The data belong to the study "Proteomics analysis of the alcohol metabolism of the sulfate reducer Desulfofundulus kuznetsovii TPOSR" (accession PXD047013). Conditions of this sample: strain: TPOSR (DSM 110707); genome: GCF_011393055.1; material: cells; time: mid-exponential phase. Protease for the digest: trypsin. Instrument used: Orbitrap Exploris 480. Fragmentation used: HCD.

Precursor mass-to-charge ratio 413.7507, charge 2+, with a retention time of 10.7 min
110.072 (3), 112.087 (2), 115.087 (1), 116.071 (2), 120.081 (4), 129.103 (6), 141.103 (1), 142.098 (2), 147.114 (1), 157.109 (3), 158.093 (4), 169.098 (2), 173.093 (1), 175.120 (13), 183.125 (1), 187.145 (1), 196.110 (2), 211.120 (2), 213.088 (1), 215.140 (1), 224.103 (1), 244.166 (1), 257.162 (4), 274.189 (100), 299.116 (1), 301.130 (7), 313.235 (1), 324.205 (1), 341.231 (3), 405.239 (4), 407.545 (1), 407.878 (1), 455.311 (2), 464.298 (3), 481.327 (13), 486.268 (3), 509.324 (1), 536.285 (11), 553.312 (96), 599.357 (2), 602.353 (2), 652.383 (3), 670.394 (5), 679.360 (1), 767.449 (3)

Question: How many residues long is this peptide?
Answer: 7 amino acid residues.

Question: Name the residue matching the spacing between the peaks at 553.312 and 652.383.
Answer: They sit 99.071 apart, and that matches valine (V) (residue mass 99.068).

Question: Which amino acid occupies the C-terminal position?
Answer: The residue is arginine (R).

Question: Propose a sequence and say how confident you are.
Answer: RAVPEVR, probability 90%

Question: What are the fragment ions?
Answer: 112.087 (R-NH3 immonium) | 157.109 (y1-H2O) | 158.093 (y1-NH3) | 175.120 (y1) | 211.120 (b2-NH3) | 257.162 (y2-NH3) | 274.189 (y2) | 405.239 (p-NH3 2+) | 536.285 (b5-NH3) | 553.312 (b5) | 599.357 (y5) | 652.383 (b6) | 670.394 (y6)

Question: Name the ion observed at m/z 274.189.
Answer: The ion y2 accounts for m/z 274.189: the last 2 residues (VR), charge 1+.

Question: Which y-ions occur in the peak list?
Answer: y1, y2, y5 and y6.

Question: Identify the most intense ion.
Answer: Identity of m/z 274.189: y2 - the last 2 residues (VR), charge 1+.